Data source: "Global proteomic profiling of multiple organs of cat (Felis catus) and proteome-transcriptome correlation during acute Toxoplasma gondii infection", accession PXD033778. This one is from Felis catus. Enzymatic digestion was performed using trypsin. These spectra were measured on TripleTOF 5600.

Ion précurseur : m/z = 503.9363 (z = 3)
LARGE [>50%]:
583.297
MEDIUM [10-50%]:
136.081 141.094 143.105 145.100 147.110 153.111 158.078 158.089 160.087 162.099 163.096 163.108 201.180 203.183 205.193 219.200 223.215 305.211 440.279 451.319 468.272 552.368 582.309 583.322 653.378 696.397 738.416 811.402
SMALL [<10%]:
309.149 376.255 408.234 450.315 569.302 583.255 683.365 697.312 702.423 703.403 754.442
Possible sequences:
1. [iTRAQ8plex]-YDIDM[Oxidation]TK[iTRAQ8plex] - 0.99
Precursor mass error: -9.0 ppm
Matched intensity: 32%
Cleavages seen: 6 of 6
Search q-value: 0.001
Protein: NADH dehydrogenase [ubiquinone] iron-sulfur protein 8, mitochondrial (NDUFS8, A0ABI8AIX6)
Position in protein: 164-170
Fragment assignments:
583.297,b2
451.319,y1
811.402,b4
468.272,b1
305.211,tag ion
696.397,b3
440.279,a1
552.368,y2